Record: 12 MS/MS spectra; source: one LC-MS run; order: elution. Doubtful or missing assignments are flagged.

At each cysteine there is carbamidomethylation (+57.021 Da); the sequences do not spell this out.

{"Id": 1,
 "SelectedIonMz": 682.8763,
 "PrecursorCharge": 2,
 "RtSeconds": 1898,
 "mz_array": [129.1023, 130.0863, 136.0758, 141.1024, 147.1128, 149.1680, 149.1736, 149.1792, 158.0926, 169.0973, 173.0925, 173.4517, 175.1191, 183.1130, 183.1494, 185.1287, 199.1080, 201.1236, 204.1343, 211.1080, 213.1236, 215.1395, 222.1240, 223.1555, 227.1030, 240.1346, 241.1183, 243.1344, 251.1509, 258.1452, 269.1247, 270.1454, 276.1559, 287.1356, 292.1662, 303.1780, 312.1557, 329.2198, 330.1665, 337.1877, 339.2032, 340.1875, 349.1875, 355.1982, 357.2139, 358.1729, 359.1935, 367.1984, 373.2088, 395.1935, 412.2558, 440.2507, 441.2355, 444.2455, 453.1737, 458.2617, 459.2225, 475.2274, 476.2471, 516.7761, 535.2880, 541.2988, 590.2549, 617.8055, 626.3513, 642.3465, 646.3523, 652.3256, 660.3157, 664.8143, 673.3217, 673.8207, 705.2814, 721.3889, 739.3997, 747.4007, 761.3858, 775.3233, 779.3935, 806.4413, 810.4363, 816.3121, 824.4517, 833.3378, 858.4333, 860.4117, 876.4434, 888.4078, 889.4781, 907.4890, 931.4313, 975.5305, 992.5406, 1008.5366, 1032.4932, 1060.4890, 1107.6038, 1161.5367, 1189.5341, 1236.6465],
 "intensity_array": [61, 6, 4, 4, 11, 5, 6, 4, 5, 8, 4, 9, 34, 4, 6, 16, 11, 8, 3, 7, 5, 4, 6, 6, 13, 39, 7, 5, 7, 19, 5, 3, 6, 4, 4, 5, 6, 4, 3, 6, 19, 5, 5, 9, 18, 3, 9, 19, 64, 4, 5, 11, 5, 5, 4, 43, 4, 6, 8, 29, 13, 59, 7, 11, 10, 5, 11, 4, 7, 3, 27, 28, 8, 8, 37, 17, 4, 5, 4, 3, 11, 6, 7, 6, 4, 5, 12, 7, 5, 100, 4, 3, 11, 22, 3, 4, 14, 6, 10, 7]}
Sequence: no peptide assigned

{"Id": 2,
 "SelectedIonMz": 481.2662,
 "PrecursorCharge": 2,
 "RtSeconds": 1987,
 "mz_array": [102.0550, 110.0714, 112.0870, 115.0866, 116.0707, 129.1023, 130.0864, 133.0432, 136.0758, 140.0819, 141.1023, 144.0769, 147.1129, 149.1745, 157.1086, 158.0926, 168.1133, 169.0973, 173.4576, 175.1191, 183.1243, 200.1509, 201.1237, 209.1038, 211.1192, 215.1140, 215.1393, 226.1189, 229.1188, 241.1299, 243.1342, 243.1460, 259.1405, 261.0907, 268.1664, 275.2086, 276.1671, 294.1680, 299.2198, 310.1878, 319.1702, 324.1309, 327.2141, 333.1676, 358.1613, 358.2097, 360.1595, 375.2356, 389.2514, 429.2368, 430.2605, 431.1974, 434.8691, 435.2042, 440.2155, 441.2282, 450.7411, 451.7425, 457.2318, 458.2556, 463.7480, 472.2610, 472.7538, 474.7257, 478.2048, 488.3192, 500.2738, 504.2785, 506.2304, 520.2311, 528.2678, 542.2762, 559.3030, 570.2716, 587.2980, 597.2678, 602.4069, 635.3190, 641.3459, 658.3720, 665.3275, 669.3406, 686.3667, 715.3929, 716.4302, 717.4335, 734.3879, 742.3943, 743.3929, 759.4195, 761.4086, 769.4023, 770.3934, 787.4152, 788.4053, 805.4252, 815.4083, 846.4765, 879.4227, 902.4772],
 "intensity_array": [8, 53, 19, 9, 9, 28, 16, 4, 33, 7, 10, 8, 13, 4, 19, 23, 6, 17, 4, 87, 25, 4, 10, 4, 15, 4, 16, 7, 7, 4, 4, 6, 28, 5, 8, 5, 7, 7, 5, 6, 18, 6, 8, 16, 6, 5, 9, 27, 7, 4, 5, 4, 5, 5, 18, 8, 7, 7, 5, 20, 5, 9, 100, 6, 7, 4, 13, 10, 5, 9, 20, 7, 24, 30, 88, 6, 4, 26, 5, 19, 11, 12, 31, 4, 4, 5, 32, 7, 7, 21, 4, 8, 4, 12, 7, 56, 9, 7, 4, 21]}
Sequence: RAVMEVTR (0.99)
Modifications: none
Bonds covered: 7 of 7
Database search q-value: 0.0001
Stretches of unproven order: none
Assignments: immonium E 102.06; immonium R-NH3 112.09; y1-H2O 157.11; y1-NH3 158.09; y1 175.12; a2 200.15; int VT 201.12; b2-NH3 211.12; int EV 229.12; y2-NH3 259.14; int ME 261.09; y2 276.17; a3 299.22; b3-NH3 310.19; b3 327.21; y3-NH3 358.21; int VME 360.16; y3 375.24; a4 430.26; int AVME 431.20; b4-NH3 441.23; b4 458.26; precursor-H2O++ 472.26; precursor-NH3++ 472.75; y4 504.28; a5 559.30; b5-NH3 570.27; b5 587.30; y5 635.32; a6 658.37; b6-NH3 669.34; b6 686.37; y6 734.39; a7 759.42; b7-H2O 769.40; b7-NH3 770.39; b7 787.42; y7-NH3 788.41; y7 805.43

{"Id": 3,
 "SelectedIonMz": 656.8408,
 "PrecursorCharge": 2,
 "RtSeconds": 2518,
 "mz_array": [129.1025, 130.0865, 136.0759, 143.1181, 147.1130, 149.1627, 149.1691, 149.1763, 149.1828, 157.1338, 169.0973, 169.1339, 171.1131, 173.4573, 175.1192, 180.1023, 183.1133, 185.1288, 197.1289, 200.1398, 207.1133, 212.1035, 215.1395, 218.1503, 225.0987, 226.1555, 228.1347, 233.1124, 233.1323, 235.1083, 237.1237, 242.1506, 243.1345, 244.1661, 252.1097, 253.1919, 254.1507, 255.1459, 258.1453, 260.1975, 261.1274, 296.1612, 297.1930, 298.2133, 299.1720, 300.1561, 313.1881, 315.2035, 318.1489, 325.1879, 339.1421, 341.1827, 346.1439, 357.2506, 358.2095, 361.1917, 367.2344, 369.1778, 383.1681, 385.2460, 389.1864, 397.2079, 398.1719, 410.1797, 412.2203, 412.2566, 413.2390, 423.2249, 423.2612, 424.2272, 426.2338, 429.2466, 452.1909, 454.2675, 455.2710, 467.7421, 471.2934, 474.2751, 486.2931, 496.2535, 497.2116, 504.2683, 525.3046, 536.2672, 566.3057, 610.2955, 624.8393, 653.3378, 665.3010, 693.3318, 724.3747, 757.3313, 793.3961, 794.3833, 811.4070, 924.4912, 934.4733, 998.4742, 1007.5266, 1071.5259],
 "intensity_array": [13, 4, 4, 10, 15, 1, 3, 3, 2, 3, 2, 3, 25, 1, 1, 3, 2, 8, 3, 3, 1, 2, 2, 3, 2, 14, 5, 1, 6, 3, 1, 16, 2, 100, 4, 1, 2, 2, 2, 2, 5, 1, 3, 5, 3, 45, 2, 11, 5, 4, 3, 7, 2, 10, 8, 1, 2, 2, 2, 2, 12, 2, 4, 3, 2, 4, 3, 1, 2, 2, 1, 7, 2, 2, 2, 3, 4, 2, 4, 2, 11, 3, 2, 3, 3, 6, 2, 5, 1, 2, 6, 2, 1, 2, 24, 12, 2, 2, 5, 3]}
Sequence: AGIM[Oxidation]ISASHNPAK (0.99)
Modifications: oxidation on M4
Bonds covered: 10 of 12
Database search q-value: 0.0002
Stretches of unproven order: A1-I3
Assignments: y1-H2O 129.10; y1-NH3 130.09; y1 147.11; y2-H2O 200.14; y2 218.15; b3 242.15; y3-H2O 297.19; y3 315.20; int GIM[Oxidation] 318.15; b4-CH4SO 325.19; int SHN 339.14; a4 361.19; int SASH 383.17; b4 389.19; int ASHN 410.18; y4-NH3 412.22; y4 429.25; y10-CH4SO++ 504.27; b6-CH4SO 525.30; y10++ 536.27; y5 566.31; precursor-CH4SO++ 624.84; y6 653.34; y7 724.37; y8-H2O 793.40; y8-NH3 794.38; y8 811.41; y9 924.49; b10-CH4SO 934.47; b10 998.47; y10-CH4SO 1007.53; y10 1071.53

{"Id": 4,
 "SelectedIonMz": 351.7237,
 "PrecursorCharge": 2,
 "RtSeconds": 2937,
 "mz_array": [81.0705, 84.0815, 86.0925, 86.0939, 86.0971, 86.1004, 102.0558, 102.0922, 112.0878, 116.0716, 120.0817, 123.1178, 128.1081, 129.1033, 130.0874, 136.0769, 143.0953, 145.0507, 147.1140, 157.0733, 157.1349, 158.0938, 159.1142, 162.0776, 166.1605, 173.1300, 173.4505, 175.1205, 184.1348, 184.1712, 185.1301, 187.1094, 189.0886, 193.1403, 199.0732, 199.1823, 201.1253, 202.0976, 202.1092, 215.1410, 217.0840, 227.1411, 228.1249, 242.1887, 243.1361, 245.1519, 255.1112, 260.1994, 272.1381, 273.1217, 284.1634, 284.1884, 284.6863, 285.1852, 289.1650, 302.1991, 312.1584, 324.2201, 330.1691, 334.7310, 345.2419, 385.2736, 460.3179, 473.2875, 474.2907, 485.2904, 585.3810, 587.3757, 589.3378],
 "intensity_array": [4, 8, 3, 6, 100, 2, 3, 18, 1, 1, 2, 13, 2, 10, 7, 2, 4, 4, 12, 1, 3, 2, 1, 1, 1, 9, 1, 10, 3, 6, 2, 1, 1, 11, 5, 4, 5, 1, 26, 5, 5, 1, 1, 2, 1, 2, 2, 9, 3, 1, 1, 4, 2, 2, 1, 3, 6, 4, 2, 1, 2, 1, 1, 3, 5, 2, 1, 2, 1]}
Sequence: unassigned

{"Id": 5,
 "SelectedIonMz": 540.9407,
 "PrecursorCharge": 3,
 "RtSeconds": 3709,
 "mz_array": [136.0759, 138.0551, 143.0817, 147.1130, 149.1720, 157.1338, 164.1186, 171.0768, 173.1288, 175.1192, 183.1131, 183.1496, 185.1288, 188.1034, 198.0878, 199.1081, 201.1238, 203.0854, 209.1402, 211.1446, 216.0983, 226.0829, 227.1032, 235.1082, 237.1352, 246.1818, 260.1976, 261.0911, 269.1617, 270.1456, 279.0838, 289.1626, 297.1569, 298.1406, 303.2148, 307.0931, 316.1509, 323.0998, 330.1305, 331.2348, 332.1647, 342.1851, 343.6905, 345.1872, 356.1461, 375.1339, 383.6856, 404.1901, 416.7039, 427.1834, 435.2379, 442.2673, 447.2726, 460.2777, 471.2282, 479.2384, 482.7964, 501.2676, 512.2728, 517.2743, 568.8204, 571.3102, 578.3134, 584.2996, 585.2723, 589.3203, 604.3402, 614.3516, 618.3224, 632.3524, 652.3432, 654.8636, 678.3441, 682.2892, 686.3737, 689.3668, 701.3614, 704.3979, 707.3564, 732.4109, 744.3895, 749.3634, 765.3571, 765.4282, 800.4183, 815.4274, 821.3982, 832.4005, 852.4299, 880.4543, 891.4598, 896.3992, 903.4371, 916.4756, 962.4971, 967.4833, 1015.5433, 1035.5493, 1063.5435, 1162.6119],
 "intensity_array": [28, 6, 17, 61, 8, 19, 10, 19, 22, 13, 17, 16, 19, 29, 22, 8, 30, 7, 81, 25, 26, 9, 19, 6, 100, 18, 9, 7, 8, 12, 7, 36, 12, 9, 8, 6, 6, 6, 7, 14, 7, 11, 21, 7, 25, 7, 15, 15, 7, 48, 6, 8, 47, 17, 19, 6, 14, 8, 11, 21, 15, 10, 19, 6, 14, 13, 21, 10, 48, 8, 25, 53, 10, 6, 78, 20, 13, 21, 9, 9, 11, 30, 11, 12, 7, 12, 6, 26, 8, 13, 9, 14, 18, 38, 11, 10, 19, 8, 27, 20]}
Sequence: HVPLMENNPEEAIK (0.99)
Modifications: none
Bonds covered: 11 of 13
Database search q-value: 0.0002
Stretches of unproven order: H1-V2, P3-L4
Assignments: y1 147.11; a2 209.14; b2 237.14; y2 260.20; int EEA 330.13; y3 331.23; int PLM 342.19; y6++ 343.69; int PEE 356.15; int MEN 375.13; int PEEA 427.18; y4-H2O 442.27; b4 447.27; y4 460.28; int PLME 471.23; y5-H2O 571.31; b5 578.31; int PLMEN 585.27; y5 589.32; y6 686.37; b6 707.36; y7 800.42; b7 821.40
Likely co-fragmented peptide: LSDLGSGIYR/2 at m/z 540.79, with y1 175.12; b2 201.12; b3 316.15; y6 652.34; y7 765.43; y8 880.45; y9 967.48

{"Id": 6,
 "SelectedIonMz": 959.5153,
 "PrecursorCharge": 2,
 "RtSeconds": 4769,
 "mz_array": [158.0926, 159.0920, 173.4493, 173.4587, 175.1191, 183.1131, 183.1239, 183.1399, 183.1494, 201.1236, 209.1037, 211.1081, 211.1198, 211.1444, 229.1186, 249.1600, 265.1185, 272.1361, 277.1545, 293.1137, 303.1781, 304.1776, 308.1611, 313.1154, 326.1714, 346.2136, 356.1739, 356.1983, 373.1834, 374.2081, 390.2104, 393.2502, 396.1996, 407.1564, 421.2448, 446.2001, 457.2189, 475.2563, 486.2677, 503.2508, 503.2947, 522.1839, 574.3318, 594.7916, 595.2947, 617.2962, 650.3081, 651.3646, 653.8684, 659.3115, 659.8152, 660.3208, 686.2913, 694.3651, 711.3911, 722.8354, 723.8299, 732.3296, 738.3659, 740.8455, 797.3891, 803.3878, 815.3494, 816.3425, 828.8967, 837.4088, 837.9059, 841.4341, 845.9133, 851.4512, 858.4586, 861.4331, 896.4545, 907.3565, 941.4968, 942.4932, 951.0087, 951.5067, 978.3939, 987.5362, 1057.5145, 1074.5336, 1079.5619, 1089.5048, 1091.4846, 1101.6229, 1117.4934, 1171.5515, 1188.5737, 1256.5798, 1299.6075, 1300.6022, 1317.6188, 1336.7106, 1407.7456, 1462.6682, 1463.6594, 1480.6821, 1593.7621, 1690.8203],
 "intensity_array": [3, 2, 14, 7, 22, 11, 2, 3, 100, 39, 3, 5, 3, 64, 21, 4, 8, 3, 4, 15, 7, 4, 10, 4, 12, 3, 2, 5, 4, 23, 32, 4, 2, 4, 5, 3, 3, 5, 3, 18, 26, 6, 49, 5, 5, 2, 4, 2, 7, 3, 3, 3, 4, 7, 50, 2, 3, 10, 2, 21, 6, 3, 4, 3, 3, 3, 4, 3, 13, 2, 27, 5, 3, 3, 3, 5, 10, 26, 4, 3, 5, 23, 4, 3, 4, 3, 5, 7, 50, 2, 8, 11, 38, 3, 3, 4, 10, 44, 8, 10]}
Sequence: RANAVAQYLIAQGVSSNR (0.60) or none of these (0.40)
Assignments: y1-NH3 158.09; y1 175.12; b2-NH3 211.12; y2-NH3 272.14; b4-NH3 396.20; y4-NH3 446.20; b7-NH3 694.37; b7 711.39; precursor-NH3++ 951.01; b9 987.54
Likely co-fragmented peptide: EVPIYENDTFHALSQR/2 at m/z 959.97, with b2 229.12; y2 303.18; b3 326.17; y3 390.21; y4 503.29; y5 574.33; y7 858.46; y9 1074.53; y10 1188.57; y11 1317.62; y12 1480.68; y13 1593.76; y14 1690.82

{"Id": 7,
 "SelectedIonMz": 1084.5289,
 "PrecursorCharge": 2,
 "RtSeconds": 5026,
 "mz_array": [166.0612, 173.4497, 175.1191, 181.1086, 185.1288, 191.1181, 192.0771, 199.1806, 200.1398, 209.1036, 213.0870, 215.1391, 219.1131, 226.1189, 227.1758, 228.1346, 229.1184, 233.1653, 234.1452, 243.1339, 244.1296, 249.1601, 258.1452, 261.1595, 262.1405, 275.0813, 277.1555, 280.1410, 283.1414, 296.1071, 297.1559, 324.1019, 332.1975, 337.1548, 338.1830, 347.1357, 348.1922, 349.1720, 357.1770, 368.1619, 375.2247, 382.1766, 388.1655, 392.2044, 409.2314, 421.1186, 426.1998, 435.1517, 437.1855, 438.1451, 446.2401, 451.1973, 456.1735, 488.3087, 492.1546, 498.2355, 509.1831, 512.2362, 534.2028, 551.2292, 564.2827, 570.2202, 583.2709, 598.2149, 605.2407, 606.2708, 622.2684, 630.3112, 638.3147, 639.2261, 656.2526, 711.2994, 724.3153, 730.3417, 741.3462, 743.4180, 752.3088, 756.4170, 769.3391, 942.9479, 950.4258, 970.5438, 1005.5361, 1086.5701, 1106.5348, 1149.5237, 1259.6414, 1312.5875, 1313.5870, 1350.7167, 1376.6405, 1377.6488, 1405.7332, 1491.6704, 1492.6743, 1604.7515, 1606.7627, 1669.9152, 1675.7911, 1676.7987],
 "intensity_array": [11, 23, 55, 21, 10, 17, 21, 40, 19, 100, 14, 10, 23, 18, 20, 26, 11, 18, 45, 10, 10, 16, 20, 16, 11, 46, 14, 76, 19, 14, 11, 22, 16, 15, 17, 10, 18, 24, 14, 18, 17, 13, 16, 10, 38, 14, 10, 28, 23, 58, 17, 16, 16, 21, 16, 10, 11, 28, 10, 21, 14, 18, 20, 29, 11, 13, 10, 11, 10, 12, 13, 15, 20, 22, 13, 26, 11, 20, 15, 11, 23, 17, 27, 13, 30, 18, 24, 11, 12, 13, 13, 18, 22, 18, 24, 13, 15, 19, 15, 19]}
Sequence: IIGDKTDLYAQGYFAYDSK (0.90)
Modifications: none
Bonds covered: 9 of 18
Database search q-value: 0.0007
Stretches of unproven order: G3-L8, A10-Q11, G12-Y13, S18-K19
Assignments: a2 199.18; b2 227.18; y2 234.15; y3 349.17; y4 512.24; y5 583.27; y6 730.34; y8 950.43; y10 1149.52; y11 1312.59; y11 13C 1313.59

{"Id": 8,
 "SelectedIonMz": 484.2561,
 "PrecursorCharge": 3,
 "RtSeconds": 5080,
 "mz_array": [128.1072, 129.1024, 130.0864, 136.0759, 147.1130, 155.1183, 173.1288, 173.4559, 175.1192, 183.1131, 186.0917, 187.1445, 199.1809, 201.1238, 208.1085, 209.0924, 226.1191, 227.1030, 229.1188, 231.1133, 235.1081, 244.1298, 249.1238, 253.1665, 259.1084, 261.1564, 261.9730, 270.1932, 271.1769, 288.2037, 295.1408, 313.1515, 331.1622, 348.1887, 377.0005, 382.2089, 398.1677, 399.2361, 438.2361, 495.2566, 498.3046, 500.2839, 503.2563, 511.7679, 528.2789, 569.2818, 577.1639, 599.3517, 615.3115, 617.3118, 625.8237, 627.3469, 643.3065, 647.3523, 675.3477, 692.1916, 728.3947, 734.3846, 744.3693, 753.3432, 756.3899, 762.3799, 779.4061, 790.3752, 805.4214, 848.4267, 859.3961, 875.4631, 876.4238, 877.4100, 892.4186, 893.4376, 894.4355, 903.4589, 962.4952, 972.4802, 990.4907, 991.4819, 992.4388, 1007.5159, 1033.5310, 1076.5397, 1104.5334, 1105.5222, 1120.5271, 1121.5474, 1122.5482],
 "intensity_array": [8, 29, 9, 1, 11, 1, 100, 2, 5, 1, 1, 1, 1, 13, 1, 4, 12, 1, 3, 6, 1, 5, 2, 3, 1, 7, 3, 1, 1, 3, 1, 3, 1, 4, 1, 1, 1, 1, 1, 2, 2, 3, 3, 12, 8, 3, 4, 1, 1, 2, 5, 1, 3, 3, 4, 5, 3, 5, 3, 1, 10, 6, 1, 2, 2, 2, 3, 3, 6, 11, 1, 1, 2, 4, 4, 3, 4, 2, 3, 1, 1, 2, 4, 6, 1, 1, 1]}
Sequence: SILDLREEFSNK (0.99)
Modifications: none
Bonds covered: 8 of 11
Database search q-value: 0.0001
Stretches of unproven order: S1-I2, L5-R6
Assignments: y1-H2O 129.10; y1-NH3 130.09; y1 147.11; a2 173.13; b2-H2O 183.11; b2 201.12; int LD 229.12; int FS 235.11; y2-NH3 244.13; y2 261.16; int LR 270.19; y3-NH3 331.16; y3 348.19; int LRE 399.24; y4 495.26; int LDLR 498.30; y8-NH3++ 503.26; y8++ 511.77; int LREE 528.28; y9++ 569.28; y10-NH3++ 617.31; y10++ 625.82; y6 753.34; y7-NH3 892.42; y9-NH3 1120.53

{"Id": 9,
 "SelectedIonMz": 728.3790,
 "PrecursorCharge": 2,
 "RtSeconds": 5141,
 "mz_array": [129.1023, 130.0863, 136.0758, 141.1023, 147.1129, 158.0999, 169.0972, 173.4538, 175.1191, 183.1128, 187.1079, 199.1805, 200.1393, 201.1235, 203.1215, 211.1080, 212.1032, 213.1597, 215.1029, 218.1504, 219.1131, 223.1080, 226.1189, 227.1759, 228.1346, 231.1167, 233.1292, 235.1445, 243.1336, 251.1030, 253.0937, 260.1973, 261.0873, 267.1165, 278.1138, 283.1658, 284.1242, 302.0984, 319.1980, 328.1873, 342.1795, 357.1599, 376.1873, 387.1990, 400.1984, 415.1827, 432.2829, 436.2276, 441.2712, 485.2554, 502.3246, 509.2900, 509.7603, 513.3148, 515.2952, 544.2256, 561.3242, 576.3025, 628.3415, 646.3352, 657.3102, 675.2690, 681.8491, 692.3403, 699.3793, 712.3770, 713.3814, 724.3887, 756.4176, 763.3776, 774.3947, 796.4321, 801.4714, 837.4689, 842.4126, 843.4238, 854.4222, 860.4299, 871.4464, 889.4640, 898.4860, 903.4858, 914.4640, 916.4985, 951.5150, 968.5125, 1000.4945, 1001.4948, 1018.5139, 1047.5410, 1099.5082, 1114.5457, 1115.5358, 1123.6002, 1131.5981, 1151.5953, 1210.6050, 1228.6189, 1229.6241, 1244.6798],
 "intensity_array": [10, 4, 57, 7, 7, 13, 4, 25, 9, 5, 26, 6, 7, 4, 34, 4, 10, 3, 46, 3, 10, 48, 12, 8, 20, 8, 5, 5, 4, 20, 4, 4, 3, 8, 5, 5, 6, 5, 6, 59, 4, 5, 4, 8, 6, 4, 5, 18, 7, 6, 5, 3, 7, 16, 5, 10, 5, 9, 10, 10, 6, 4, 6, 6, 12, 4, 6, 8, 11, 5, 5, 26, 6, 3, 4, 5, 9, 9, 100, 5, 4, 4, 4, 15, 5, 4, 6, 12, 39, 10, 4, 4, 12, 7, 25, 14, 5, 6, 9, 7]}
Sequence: unassigned

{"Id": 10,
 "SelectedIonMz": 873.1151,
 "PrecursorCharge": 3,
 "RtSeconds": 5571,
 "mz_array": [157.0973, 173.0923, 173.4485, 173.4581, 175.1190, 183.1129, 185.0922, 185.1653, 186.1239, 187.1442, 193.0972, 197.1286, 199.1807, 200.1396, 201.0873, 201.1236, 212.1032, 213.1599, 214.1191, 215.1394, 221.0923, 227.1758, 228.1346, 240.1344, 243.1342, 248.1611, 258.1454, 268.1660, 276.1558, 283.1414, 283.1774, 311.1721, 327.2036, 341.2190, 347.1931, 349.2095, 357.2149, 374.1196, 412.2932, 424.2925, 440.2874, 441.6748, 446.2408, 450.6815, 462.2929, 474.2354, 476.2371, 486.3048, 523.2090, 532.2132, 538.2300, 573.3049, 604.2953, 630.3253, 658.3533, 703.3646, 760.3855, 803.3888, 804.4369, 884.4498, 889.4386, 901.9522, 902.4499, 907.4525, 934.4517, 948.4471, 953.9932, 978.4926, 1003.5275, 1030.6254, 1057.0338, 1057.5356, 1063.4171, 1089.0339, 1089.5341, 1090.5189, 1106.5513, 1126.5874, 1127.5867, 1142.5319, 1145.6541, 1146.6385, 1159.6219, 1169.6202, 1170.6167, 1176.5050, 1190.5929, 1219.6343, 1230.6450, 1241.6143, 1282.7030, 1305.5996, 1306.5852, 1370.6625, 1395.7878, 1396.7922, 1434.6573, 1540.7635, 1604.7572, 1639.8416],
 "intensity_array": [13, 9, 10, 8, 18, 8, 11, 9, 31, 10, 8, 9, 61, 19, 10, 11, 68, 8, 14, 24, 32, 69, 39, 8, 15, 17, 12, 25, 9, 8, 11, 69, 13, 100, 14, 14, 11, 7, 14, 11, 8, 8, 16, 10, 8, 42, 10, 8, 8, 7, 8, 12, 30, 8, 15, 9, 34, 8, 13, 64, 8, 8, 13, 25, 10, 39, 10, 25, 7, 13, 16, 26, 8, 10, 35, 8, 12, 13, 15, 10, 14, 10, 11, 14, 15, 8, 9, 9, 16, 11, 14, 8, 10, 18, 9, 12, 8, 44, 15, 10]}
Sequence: ILNVPDVYVGIEDNKPEAIESM[Oxidation]R (0.85) or none of these (0.15)
Modifications: oxidation on M22
Bonds covered: 9 of 22
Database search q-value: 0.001
Stretches of unproven order: P5-V9, G10-I11, E12-D13, N14-K15, P16-I19, E20-M22
Assignments: y1 175.12; a2 199.18; b2 227.18; int NVP 311.17; int LNV 327.20; b3 341.22; a4 412.29; b4 440.29; y4 538.23; y6-CH4SO 658.35; y8-CH4SO 884.45; y8 948.45; y19++ 1089.53; y10-CH4SO 1126.59; y10-CH4SO 13C 1127.59; y10 1190.59; y11-CH4SO 1241.61; y12-CH4SO 1370.66; y12 1434.66; y14-CH4SO 1540.76; y14 1604.76; y15-CH4SO 1639.84

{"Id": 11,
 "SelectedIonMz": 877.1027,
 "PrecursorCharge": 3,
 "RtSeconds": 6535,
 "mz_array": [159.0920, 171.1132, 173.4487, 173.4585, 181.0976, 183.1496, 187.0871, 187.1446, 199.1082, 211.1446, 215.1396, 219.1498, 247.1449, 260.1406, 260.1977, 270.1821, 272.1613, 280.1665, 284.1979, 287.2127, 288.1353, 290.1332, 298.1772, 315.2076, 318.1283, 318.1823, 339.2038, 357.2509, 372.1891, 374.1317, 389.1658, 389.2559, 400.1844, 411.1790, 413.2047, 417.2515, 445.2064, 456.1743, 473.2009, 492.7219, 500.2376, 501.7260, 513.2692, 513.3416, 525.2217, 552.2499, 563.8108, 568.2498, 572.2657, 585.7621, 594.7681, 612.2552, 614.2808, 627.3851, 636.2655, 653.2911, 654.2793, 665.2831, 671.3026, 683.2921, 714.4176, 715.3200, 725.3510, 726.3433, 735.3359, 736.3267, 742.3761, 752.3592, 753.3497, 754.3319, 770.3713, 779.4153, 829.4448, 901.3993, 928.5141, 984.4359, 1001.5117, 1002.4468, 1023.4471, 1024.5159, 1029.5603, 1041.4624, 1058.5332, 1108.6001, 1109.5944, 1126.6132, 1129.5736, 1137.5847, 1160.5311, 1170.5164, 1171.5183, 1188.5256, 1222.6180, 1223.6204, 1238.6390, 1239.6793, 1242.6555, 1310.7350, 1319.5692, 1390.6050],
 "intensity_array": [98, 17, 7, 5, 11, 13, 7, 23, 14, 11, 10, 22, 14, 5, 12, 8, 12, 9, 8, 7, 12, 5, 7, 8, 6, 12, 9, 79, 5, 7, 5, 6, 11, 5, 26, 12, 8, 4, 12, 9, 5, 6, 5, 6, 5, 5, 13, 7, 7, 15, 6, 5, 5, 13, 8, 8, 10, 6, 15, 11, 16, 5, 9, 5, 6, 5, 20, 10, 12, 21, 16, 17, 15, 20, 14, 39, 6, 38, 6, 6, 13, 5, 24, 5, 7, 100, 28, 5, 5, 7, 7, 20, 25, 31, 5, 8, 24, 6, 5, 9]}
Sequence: WSHNSAAFTWMALPTVDSNGVPLK (0.99)
Modifications: none
Bonds covered: 19 of 23
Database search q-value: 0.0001
Stretches of unproven order: W1-H3, G20-V21, L23-K24
Assignments: immonium W 159.09; int PT-CO 171.11; int PT-H2O 181.10; int LP-CO 183.15; int PT 199.11; int LP 211.14; int TW-CO 260.14; y2 260.20; int PTV-H2O 280.17; int TW 288.14; int WM-CO 290.13; int PTV 298.18; int WM 318.13; y3 357.25; int DSNG 374.13; int WMA 389.17; b3 411.18; int PTVD 413.20; b9-H2O++ 492.72; int PTVDS 500.24; b9++ 501.73; y5 513.34; b4 525.22; y11++ 563.81; b10-H2O++ 585.76; b10++ 594.77; b5 612.26; int PTVDSN 614.28; y6 627.39; b6-H2O 665.28; b6 683.29; y7 714.42; b7 754.33; y8 829.44; b8 901.40; y9 928.51; b9-H2O 984.44; b9 1002.45; y10 1029.56; y11-H2O 1108.60; y11-NH3 1109.59; y11 1126.61; a10 1160.53; b10-H2O 1170.52; b10-H2O 13C 1171.52; b10 1188.53; y13 1310.74; b11 1319.57; b12 1390.61
Likely co-fragmented peptide: FVLGLPTGSTPLQMYK/2 at m/z 876.47, with b2 247.14; b4 417.25; y6 779.42; y9 1024.52; y11 1222.62

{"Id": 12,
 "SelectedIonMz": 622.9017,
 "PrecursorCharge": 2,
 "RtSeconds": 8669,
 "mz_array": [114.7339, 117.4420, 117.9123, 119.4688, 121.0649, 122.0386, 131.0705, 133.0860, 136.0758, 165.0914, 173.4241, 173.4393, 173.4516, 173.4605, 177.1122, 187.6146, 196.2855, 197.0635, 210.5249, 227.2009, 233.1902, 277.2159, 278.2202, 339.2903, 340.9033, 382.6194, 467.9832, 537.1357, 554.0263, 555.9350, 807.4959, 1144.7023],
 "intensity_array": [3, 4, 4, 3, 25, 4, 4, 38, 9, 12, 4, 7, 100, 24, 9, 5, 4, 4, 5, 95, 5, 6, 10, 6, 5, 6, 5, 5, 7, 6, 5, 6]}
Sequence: none found

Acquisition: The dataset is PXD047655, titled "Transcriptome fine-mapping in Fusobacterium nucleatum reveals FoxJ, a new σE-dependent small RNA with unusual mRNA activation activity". Taxonomy: Fusobacterium nucleatum subsp. nucleatum ATCC 23726. The sample: strain: ATCC 23726; material: cells; genome: NZ_CP028109.1. Proteins were cut into peptides with trypsin. These are HCD spectra acquired on Orbitrap Fusion.